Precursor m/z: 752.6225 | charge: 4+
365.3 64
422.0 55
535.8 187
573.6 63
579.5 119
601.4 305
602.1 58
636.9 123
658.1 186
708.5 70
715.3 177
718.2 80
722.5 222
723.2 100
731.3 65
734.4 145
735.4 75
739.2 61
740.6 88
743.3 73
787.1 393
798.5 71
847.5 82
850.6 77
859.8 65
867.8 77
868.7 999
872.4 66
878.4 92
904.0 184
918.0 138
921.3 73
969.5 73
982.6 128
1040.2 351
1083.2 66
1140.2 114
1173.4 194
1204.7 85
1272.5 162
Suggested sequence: FVEPLETLDEVYEEIMDLLEDPRGR
Probability correct: 0.99
Competing matches: none
Molecular formula: C133H207N31O46S; Theoretical neutral mass: 3006.4532 Da
Peak annotations:
- y6^2, 365.3
- y9^2, 535.8
- y10^2, 601.4
- y11^2, 658.1
- y12^2, 722.5
- y13^2, 787.1
- y14^2, 868.7
- y14^3, 579.5
- y15^2, 918.0
- y16^2, 982.6
- y17^2, 1040.2
- y18^3, 731.3
- y22^3, 878.4
- b6, 715.3
- b10, 1173.4
- b11, 1272.5
- b11^2, 636.9
- b12^2, 718.2
- b14^2, 847.5
- b15^2, 904.0
- b16^2, 969.5
- b18^2, 1083.2
- b19^2, 1140.2
- b20^2, 1204.7

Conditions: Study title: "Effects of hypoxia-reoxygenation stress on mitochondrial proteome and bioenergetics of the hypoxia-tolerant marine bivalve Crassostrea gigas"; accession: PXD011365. The sample was taken from Magallana gigas. The proteins underwent trypsin digestion. Fragmentation by CID. The fragment scans are low resolution (about ±0.5 m/z).